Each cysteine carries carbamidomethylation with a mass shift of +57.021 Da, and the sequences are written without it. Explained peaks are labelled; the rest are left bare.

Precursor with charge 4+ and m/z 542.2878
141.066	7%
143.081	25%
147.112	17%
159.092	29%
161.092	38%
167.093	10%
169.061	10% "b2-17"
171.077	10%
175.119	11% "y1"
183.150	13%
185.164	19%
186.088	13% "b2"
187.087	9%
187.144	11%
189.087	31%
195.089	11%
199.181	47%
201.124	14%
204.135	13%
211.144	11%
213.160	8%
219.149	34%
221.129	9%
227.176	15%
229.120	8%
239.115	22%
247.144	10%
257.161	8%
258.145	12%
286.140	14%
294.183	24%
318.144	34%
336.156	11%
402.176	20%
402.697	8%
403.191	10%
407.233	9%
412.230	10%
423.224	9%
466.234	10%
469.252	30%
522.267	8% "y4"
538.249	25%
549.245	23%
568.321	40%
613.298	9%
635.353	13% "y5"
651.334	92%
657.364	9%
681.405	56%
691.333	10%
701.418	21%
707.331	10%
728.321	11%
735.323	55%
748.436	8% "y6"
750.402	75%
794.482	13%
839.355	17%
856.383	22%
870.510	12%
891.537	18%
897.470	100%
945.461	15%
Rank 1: GQETISQLHSTVHLIEFAR (prob. 90%)
PTMs: none; Precursor mass error: -0.4 ppm; Explained intensity: 5%
Probable second peptide in the scan: THYFWPLLVGHQK (3+, m/z 542.62): y1 (147.112); b2 (239.115); b3 (402.176); y3 (412.230); y4 (469.252); b4 (549.245); y5 (568.321); y6 (681.405); b5 (735.323); y8 (891.537); b7 (945.461)

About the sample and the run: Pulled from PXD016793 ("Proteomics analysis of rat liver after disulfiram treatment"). The sample comes from Rattus norvegicus. Experimental condition: strain: Sprague-Dawley; material: liver; treatment: none (standard diet alone); dose: 0 mg/kg body weight; medium: standard diet; time: 12 weeks. Digestion: trypsin. Spectra were acquired by HCD fragmentation; the instrument was Q Exactive.